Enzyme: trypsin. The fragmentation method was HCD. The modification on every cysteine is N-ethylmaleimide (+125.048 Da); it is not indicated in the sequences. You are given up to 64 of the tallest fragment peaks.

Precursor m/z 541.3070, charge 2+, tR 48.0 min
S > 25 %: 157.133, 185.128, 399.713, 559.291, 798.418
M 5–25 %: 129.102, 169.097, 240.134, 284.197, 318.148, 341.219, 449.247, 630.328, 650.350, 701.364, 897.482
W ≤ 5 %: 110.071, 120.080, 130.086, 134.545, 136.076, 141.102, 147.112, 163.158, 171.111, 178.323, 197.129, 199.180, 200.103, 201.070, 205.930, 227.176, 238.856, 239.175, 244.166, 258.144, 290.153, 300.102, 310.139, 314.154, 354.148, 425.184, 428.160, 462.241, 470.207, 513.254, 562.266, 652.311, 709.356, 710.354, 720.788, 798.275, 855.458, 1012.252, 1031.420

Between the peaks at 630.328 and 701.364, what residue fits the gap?
The distance between the peaks is 71.036, which fits the residue mass of alanine (A), 71.037.

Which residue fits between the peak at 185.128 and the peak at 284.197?
Difference 99.069, in line with valine (V) (residue mass 99.068).

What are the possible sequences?
AIVPAAPPSMK (confidence 0.99)

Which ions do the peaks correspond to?
129.102 y1-H2O; 130.086 y1-NH3; 141.102 internal PA-CO; 147.112 y1; 157.133 a2; 169.097 internal PA; 185.128 b2; 197.129 internal VP; 240.134 internal PAA; 284.197 b3; 399.713 y8^2+; 449.247 y9^2+; 462.241 y4; 559.291 y5; 630.328 y6; 701.364 y7; 798.418 y8; 897.482 y9

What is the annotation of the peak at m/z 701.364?
m/z 701.364 is identified as y7, representing the last 7 residues (AAPPSMK), charge 1+.